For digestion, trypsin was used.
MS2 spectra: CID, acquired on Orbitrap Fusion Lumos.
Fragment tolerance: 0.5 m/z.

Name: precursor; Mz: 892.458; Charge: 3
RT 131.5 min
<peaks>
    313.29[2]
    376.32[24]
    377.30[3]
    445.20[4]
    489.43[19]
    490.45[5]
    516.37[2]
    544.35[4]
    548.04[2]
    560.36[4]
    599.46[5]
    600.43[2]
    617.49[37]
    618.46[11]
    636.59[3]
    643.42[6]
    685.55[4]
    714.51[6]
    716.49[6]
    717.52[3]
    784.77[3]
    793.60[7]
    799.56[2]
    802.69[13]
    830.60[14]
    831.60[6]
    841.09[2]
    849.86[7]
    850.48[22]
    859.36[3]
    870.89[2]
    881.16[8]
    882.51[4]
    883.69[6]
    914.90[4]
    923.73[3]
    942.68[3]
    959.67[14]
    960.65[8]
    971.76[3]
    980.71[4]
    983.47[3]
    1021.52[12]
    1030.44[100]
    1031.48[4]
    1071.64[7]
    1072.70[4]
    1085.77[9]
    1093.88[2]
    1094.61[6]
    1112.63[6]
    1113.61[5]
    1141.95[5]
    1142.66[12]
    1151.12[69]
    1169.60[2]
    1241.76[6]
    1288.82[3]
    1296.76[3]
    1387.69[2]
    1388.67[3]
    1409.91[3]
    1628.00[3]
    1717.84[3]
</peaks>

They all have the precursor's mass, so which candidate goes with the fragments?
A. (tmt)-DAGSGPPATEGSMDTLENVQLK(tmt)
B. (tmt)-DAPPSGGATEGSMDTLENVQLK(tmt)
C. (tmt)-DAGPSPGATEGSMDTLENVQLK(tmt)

A fits best.

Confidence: almost certain, 99%
Fragment matches:
y1: 376.32
y1 iso1: 377.30
y2: 489.43
y2 iso1: 490.45
b4: 560.36
y3: 617.49
y3 iso1: 618.46
b13-H2O^2: 685.55
b6: 714.51
y4: 716.49
y4 iso1: 717.52
b15^2: 802.69
y5: 830.60
y5 iso1: 831.60
b8: 882.51
b17^2: 923.73
y6-NH3: 942.68
y6: 959.67
y6 iso1: 960.65
b18^2: 980.71
b9: 983.47
y17^2 or b19^2: 1030.44
b10: 1112.63
b10 iso1: 1113.61
b11: 1169.60
y9: 1288.82
b13: 1387.69